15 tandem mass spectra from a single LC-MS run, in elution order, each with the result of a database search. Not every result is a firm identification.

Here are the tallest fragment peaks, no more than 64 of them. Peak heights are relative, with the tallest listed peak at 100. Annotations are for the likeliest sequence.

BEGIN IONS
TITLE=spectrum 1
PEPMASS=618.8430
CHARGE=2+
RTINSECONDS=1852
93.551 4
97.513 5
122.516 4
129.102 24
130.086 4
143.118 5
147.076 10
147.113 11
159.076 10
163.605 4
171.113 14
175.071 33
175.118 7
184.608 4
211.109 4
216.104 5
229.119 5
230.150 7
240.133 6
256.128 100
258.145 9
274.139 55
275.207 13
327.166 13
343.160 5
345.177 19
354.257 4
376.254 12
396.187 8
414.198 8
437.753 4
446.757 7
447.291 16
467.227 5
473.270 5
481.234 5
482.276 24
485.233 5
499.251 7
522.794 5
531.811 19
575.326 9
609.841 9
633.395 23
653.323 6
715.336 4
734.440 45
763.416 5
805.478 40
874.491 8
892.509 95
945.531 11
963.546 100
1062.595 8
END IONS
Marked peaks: y1 147.11 | y2 275.21 | y3 376.25 | y4 447.29 | y6 633.40 | y7 734.44 | y8 805.48 | y9 892.51 | y9²⁺ 446.76 | y10 963.55 | y10²⁺ 482.28 | y11²⁺ 531.81 | y12²⁺ 575.33 | b2 175.07 | b3 274.14 | b4 345.18 | y1-H2O 129.10 | y1-NH3 130.09 | y9-H2O 874.49 | y9-H2O²⁺ 437.75 | y10-H2O 945.53 | y10-H2O²⁺ 473.27 | b3-H2O 256.13 | b4-H2O 327.17 | b5-H2O 414.20 | b6-H2O 485.23 | a2 147.08 | prec-H2O²⁺ 609.84 | VA-CO internal 143.12 | AS internal 159.08 | VA internal 171.11 | TK internal 230.15 | SVA-H2O internal 240.13 | SVA internal 258.15
Likeliest peptide: SSVASATSVATKK [firm]
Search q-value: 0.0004; Source protein: Ornithine aminotransferase, mitochondrial (OAT, P04181); Position in protein: 20-32; Neutral mass: 1235.671 Da; Stretches of unproven order: S8-V9

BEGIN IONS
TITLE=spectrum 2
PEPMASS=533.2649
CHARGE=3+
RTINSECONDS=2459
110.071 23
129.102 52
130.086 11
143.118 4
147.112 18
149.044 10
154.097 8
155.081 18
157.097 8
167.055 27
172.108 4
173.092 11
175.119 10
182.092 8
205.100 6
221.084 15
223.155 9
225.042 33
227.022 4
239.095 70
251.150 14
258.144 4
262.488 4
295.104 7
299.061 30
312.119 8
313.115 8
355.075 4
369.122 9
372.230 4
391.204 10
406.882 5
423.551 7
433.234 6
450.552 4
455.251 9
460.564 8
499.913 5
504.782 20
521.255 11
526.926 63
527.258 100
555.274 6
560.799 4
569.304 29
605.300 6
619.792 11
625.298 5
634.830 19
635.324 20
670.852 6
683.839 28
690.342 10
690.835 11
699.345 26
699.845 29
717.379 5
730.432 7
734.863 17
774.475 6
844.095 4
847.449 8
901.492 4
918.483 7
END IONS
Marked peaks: y1 175.12 | y5 625.30 | y6²⁺ 391.20 | y7²⁺ 455.25 | y8²⁺ 504.78 | y9²⁺ 569.30 | y10²⁺ 634.83 | y10³⁺ 423.55 | y11²⁺ 699.35 | y12²⁺ 734.86 | y9-NH3²⁺ 560.80 | y11-H2O²⁺ 690.34 | y11-NH3²⁺ 690.84 | b2-H2O 182.09 | b3-NH3 312.12 | a2 172.11 | prec-H2O³⁺ 526.93 | prec-NH3³⁺ 527.26 | y11²⁺ M+1 699.85
Likeliest peptide: QAEMEVKRESYAR at M+1 [firm]
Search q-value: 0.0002; Source protein: UBX domain-containing protein 4 (UBXN4, Q92575); Position in protein: 302-314; Neutral mass: 1596.773 Da (M+1 peak); Stretches of unproven order: E9-A12

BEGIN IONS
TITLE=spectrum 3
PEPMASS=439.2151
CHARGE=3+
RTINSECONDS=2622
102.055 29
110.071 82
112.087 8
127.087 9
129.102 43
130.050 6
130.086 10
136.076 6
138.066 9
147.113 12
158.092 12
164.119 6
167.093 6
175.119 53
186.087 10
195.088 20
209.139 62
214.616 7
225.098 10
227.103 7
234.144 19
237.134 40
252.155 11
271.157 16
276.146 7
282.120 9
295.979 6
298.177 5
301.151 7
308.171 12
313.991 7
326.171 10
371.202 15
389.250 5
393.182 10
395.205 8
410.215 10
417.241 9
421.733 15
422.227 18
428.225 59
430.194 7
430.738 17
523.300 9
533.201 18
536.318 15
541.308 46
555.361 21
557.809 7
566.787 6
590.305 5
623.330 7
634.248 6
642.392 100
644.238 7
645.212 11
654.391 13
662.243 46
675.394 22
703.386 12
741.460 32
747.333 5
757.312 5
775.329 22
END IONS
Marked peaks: y1 147.11 | y2 234.14 | y3 371.20 | y4 428.23 | y4²⁺ 214.62 | y5 541.31 | y5²⁺ 271.16 | y6 654.39 | b3 301.15 | b4 430.19 | b5 533.20 | b6 662.24 | b7 775.33 | y1-H2O 129.10 | y1-NH3 130.09 | y4-H2O 410.22 | y5-H2O 523.30 | b6-H2O 644.24 | b6-NH3 645.21 | b7-H2O 757.31 | a6 634.25 | a7 747.33 | GHS internal 282.12 | LGH internal 308.17 | LGHS internal 395.21 | imm E 102.06 | imm H 110.07
Likeliest peptide: KGDECELLGHSK [firm]
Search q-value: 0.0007; Source protein: Elongation factor Tu, mitochondrial (TUFM, P49411); Position in protein: 289-300; Neutral mass: 1314.623 Da; Stretches of unproven order: K1-D3

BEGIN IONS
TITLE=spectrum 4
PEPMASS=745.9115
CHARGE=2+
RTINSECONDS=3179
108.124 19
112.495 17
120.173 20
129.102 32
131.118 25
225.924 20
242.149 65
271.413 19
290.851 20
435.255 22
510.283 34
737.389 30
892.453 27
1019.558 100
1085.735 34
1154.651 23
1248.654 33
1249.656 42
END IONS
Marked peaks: -
Likeliest peptide: unknown
Neutral mass: 1489.808 Da

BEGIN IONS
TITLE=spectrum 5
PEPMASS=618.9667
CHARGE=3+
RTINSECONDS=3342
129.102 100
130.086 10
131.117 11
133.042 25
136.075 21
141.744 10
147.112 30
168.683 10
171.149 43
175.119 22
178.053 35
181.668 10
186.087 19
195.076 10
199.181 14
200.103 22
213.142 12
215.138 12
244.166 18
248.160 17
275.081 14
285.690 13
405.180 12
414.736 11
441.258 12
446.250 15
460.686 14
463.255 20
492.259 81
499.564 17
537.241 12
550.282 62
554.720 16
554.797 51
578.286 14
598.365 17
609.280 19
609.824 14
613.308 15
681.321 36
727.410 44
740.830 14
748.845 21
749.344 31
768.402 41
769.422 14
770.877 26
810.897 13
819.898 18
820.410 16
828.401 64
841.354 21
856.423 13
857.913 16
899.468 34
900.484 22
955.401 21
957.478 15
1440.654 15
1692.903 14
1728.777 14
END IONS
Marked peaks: y1 147.11 | y2 248.16 | y4 463.26 | y5 550.28 | y6 681.32 | y7 841.35 | y8 955.40 | b5 598.37 | b6 727.41 | b7²⁺ 414.74 | y1-H2O 129.10 | y1-NH3 130.09 | b10-H2O²⁺ 578.29 | imm C(cam) 133.04
Likeliest peptide: INRTLETANC(cam)MSSQTK at M+1 [firm]
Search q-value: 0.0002; Source protein: Carnitine O-palmitoyltransferase 1, liver isoform (CPT1A, P50416); Position in protein: 87-102; Neutral mass: 1853.878 Da (M+1 peak); Stretches of unproven order: I1-L5, S13-Q14

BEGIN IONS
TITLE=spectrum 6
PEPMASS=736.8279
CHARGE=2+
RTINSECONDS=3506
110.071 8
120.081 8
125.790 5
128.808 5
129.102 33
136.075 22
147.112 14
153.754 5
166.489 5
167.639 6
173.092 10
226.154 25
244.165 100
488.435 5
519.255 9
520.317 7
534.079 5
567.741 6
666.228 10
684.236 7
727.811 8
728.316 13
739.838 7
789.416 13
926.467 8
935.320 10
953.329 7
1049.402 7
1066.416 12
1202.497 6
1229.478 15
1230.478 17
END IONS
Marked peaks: y1 147.11 | y2 244.17 | y4 520.32 | y7 789.42 | y8 926.47 | b6 684.24 | b9 953.33 | b10 1066.42 | b11 1229.48 | y1-H2O 129.10 | y2-H2O 226.15 | y9-NH3²⁺ 519.26 | b6-H2O 666.23 | b9-H2O 935.32 | b10-NH3 1049.40 | a2 173.09 | prec-H2O²⁺ 727.81 | prec-NH3²⁺ 728.32 | imm H 110.07 | imm Y 136.08 | b11 M+1 1230.48
Likeliest peptide: EACDQHGPDLYPK [fair] / EACDQHGPDIYPK [speculative]
Neutral mass: 1471.641 Da

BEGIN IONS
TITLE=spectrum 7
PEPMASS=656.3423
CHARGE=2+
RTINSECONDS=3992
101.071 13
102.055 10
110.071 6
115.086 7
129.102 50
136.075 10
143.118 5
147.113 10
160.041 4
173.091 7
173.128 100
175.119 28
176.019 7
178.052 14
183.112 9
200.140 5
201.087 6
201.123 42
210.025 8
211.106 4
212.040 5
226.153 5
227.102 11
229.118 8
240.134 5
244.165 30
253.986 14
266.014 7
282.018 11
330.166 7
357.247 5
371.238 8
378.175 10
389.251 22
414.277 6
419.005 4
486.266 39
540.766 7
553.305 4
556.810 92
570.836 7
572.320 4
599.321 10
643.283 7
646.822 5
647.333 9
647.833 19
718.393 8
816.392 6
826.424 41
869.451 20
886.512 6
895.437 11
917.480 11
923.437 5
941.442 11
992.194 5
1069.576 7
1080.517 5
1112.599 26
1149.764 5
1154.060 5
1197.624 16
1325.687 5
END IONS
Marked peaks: y1 175.12 | y7 826.42 | y8 941.44 | b3 371.24 | b4 486.27 | b8 917.48 | y3-NH3 378.18 | y9-NH3 1080.52 | y9-NH3²⁺ 540.77 | prec-H2O²⁺ 647.33 | prec-NH3²⁺ 647.83 | imm Y 136.08
Likeliest peptide: LTRN(deam)NFAVGYR [tentative]
Neutral mass: 1310.670 Da

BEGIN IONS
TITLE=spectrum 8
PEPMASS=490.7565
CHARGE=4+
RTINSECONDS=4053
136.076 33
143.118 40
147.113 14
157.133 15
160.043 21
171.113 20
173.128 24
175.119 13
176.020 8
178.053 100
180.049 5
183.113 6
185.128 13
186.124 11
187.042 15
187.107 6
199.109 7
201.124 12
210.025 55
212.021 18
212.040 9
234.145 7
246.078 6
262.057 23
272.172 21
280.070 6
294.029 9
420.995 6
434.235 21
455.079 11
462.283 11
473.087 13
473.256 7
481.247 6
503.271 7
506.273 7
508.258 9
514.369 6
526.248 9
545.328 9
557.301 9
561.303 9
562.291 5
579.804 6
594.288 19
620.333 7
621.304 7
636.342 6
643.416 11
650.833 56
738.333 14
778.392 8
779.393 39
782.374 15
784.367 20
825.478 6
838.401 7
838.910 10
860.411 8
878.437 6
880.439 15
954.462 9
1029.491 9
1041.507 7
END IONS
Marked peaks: y1 147.11 | y4 506.27 | y5 621.30 | y6 784.37 | y8 954.46 | y9 1041.51 | y15²⁺ 838.40 | b2 185.13 | b10²⁺ 503.27 | y7-NH3 880.44 | b12-NH3²⁺ 579.80 | a2 157.13 | imm Y 136.08 | y15²⁺ M+1 838.91
Likeliest peptide: LAVGKTGQYSGIYDC(cam)AKK at M+1 [good]
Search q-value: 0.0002; Source protein: Mitochondrial adenyl nucleotide antiporter SLC25A24 (SLC25A24, Q6NUK1); Position in protein: 316-333; Neutral mass: 1958.997 Da (M+1 peak); Stretches of unproven order: L1-A2, G4-Y9, G11-I12, C15-K17

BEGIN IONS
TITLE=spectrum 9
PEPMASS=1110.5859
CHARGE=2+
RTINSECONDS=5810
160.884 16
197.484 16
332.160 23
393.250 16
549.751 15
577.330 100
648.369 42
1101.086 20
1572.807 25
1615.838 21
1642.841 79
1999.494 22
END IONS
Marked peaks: y3 393.25 | y5 577.33 | y6 648.37 | b15 1642.84 | prec-H2O²⁺ 1101.09 | PSF internal 332.16
Likeliest peptide: LQSTSERLAETQNIAPSFVK at M+1 [tentative]
Neutral mass: 2219.157 Da (M+1 peak)

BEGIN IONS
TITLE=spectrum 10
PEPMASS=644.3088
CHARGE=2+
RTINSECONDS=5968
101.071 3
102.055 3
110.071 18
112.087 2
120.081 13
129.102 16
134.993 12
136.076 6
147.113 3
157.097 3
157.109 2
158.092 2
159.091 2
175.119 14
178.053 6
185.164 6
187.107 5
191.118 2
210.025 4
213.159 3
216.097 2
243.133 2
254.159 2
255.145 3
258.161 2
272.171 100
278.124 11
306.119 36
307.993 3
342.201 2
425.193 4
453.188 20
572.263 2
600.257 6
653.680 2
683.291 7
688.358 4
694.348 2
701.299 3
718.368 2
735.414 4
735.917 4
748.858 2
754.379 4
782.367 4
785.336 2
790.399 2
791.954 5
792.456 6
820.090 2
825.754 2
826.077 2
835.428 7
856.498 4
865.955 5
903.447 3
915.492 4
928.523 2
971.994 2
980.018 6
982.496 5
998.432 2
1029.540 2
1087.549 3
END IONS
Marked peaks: y1 175.12 | y2 272.17 | y6 688.36 | y7 835.43 | y8 982.50 | b3 306.12 | b4 453.19 | b5 600.26 | b6 701.30 | y1-H2O 157.11 | y1-NH3 158.09 | y2-H2O 254.16 | y2-NH3 255.15 | b6-H2O 683.29 | b7-H2O 782.37 | b9-H2O 998.43 | a3 278.12 | a4 425.19 | a5 572.26 | imm H 110.07 | imm R-NH3 112.09 | imm F 120.08
Likeliest peptide: AN(-nh3)HFFTVTDPR [fair]
Neutral mass: 1286.603 Da

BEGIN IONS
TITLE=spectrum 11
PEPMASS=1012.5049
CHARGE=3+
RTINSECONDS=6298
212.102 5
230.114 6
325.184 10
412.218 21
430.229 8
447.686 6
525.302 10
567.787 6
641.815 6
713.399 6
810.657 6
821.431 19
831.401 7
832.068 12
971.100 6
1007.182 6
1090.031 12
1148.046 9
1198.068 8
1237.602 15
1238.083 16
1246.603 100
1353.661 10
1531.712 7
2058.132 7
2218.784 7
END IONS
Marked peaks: y14²⁺ 821.43 | y19²⁺ 1090.03 | y21²⁺ 1198.07 | y22²⁺ 1246.60 | y24²⁺ 1353.66 | b4 430.23 | y22-NH3²⁺ 1238.08 | b4-H2O 412.22 | b5-H2O 525.30 | QT-H2O internal 212.10 | QT internal 230.11
Likeliest peptide: SLQTLPTDSSTFDTDTFC(cam)PPRPKPVAR at M+1 [good]
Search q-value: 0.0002; Source protein: Mitochondrial dynamics protein MIEF1 (MIEF1, Q9NQG6); Position in protein: 94-120; Neutral mass: 3034.493 Da (M+1 peak); Stretches of unproven order: S1-Q3, T7-D8, S9-D13, T14-R27

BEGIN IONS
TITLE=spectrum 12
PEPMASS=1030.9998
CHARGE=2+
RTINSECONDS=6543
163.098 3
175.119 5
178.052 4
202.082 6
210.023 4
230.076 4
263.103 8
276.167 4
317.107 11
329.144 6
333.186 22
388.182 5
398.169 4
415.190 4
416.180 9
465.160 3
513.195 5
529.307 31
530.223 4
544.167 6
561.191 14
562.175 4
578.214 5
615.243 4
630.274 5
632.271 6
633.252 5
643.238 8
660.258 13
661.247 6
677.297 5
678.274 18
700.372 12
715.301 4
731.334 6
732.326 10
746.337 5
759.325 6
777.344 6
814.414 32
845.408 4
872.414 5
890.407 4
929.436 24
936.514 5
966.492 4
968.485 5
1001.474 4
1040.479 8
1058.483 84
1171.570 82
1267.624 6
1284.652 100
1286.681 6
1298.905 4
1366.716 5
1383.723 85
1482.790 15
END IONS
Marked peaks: y1 175.12 | y2 276.17 | y3 333.19 | y5 529.31 | y7 700.37 | y8 814.41 | y9 929.44 | y10 1058.48 | y11 1171.57 | y12 1284.65 | y13 1383.72 | y14 1482.79 | b2 263.10 | b4 465.16 | b6 678.27 | b7 777.34 | y10-H2O 1040.48 | y12-NH3 1267.62 | b5-H2O 561.19 | b5-NH3 562.18 | b6-H2O 660.26 | b6-NH3 661.25 | b7-H2O 759.33 | b8-H2O 872.41 | N(deam)N-CO internal 202.08 | N(deam)N internal 230.08 | SN(deam)N internal 317.11 | N(deam)NV internal 329.14 | SN(deam)NV internal 416.18
Likeliest peptide: FDSN(deam)NVVLIEDNGNPVGTR [good]
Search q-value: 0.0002; Neutral mass: 2059.985 Da; Stretches of unproven order: F1-D2, S3-N4, G13-N14, P15-V16

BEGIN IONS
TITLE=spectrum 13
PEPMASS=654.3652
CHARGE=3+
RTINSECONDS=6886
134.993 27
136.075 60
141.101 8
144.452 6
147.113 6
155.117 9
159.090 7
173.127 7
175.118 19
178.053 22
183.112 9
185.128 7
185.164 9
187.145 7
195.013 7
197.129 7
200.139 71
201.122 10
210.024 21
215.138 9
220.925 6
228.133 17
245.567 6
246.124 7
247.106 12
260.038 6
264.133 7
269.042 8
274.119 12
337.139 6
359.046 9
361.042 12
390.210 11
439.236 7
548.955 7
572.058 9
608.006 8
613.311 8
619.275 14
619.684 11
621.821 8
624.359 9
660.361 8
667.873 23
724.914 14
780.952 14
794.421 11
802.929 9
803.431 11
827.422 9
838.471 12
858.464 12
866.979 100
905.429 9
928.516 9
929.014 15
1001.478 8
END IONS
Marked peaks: y1 147.11 | y11²⁺ 624.36 | y12²⁺ 667.87 | y14²⁺ 780.95 | y15²⁺ 838.47 | y16²⁺ 866.98 | b2 228.13 | y16-NH3²⁺ 858.46 | a2 200.14
Likeliest peptide: NIGDLLSSSIDRTATLRK at M+1 [good]
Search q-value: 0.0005; Source protein: Inhibitor of nuclear factor kappa-B kinase-interacting protein (IKBIP, Q70UQ0); Position in protein: 213-230; Neutral mass: 1960.074 Da (M+1 peak); Stretches of unproven order: N1-I2, S8-R17

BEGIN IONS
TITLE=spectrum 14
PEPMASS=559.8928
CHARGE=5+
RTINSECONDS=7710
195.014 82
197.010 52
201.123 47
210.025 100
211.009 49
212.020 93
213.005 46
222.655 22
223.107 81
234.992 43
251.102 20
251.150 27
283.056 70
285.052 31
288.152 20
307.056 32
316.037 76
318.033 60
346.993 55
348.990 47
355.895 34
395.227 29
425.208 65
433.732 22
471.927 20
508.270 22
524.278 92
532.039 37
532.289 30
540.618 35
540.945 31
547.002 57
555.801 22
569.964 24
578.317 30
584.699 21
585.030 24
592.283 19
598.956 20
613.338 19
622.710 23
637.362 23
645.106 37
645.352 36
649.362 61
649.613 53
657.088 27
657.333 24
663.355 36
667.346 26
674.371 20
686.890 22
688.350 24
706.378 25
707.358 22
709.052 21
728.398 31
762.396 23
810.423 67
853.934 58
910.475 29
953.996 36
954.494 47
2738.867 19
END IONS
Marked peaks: y3 395.23 | y6 728.40 | y11²⁺ 688.35 | y12³⁺ 508.27 | y13²⁺ 810.42 | y13³⁺ 540.62 | y14²⁺ 853.93 | y15²⁺ 910.48 | y16²⁺ 954.00 | b2 288.15 | b3 425.21 | b4 524.28 | b5 637.36 | y5-H2O 613.34 | b6-H2O 706.38 | b6-NH3 707.36 | y16²⁺ M+1 954.49
Likeliest peptide: MRHVISYSLSPFEQRAYPHVFTK at M+2 [firm]
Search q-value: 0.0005; Source protein: Cytochrome b-c1 complex subunit 8 (UQCRQ, O14949); Position in protein: 11-33; Neutral mass: 2794.428 Da (M+2 peak); Stretches of unproven order: M1-R2, S6-Y7, E13-Y17, P18-V20, F21-K23

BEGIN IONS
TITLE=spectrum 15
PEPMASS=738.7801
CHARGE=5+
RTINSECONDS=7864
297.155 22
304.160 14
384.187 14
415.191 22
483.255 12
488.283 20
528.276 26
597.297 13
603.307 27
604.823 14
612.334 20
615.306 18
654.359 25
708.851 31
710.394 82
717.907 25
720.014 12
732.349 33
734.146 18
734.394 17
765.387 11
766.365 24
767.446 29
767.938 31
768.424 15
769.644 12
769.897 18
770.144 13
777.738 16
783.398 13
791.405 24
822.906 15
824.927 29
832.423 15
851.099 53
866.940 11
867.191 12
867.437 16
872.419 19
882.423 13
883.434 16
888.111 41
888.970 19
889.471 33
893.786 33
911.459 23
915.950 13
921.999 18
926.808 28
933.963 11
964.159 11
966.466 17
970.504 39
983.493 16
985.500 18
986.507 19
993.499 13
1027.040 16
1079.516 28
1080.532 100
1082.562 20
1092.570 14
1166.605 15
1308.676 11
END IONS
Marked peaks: y11²⁺ 612.33 | y13²⁺ 710.39 | y15²⁺ 824.93 | y16²⁺ 888.97 | y17²⁺ 970.50 | y18²⁺ 1027.04 | y19²⁺ 1092.57 | y20³⁺ 777.74 | y22³⁺ 851.10 | y23³⁺ 893.79 | y24³⁺ 926.81 | b4 415.19 | b5 528.28 | b6 615.31 | b8 783.40 | b9 911.46 | b6-H2O 597.30 | b8-H2O 765.39 | b8-NH3 766.37 | b10-NH3 993.50 | PAQ internal 297.16 | SPAQ internal 384.19 | y16²⁺ M+1 889.47
Likeliest peptide: ATNQISPAQVQGYFMLYKNDPVGAIHNAESLRR at M+1 [good]
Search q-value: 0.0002; Source protein: Mitochondrial chaperone BCS1 (BCS1L, Q9Y276); Position in protein: 387-419; Neutral mass: 3688.864 Da (M+1 peak); Stretches of unproven order: A1-Q4, P7-A8, G12-Y13, N19-D20, P21-V22, G23-R33

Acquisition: Species in the dataset: Homo sapiens and Mus musculus. Enzymatic digestion was performed using trypsin. Tandem mass spectra were obtained on Q Exactive.